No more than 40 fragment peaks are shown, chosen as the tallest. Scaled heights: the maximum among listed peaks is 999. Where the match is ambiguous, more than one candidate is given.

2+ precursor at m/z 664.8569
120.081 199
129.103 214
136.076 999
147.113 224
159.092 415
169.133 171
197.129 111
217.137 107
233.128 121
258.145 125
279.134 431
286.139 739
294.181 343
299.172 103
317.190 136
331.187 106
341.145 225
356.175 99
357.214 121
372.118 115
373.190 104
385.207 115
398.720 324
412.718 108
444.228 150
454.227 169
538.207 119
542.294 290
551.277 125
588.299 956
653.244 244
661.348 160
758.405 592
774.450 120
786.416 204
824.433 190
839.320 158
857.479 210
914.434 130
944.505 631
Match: GDLVSVGLPGGETK
Posterior probability: 90%
PTMs: none; Error: +0.7 ppm; Matched intensity: 42%; Protein: Myosin heavy chain, muscle (PSYICH_LOCUS1747, A0A9P0CBR1); Protein's organism: Psylliodes chrysocephalus; Precursor neutral mass: 1327.699 Da
Explained peaks: y1-H2O = 129.103, y1 = 147.113, a3 = 258.145, b3 = 286.139, int. PGGE = 341.145, a4 = 357.214, b4 = 385.207, b5-H2O = 454.227, y6 = 588.299, y8 = 758.405, y9 = 857.479, y10 = 944.505

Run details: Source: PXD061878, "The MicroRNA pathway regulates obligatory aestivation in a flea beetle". Sample species: Psylliodes chrysocephalus. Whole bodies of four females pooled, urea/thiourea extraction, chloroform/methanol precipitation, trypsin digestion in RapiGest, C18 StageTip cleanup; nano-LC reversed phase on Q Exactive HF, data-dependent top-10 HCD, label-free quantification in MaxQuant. Conditions of this sample: material: whole body, adult females (pool of 4). The digestion used trypsin. Fragmentation method: HCD.